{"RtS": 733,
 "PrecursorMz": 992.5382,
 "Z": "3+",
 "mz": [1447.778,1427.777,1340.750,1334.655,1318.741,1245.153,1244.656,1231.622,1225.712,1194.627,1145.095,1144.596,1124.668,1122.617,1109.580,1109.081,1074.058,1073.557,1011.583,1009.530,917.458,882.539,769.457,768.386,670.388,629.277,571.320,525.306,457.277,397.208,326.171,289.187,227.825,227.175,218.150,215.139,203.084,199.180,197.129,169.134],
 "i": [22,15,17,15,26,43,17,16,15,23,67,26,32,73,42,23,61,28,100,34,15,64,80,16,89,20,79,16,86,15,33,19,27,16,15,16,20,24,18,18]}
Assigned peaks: 218.150 y2 +AK | 289.187 y3 +A | 457.277 y5 +PA | 571.320 y6 +N | 670.388 y7 +V | 769.457 y8 +V | 882.539 y9 +L | 1011.583 y10 +E | 1124.668 y11 +L | 1225.712 y12 +T | 1340.750 y13 +D | 1427.777 y14 +S | 227.175 b2 +IL | 1009.530 b10 | 1122.617 b11 +L | 1318.741 b13 +PV | 1447.778 b14 +E | 1245.153 y25-17^2 | 917.458 b18-18^2 | 1144.596 b22-18^2 | 1145.095 b22-17^2 | 1194.627 b23-17^2 | 199.180 a2 | 169.134 internal-PV-28 | 197.129 internal-PV | 215.139 internal-TL | 326.171 internal-DLP | 397.208 internal-PADL | 629.277 internal-PVETSD
Call: ILQDGAKPADLPVETSDTLELVVNPAAAK (prob. 99%)
Modifications: none; Precursor error: +2.2 ppm; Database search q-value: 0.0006; Neutral mass: 2974.593 Da; Order not shown by the fragments: Q3-D10, P12-V13, P25-A26, A28-K29

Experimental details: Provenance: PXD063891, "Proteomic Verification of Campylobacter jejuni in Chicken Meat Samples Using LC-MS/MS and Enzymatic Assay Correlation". Sample conditions: material: bacterial colonies isolated from retail chicken meat; medium: selective agar, microaerobic, 37 °C; extract: whole-cell lysate, in-gel trypsin digest. Digestion of the proteins employed trypsin. Instrument: Orbitrap Exploris 240.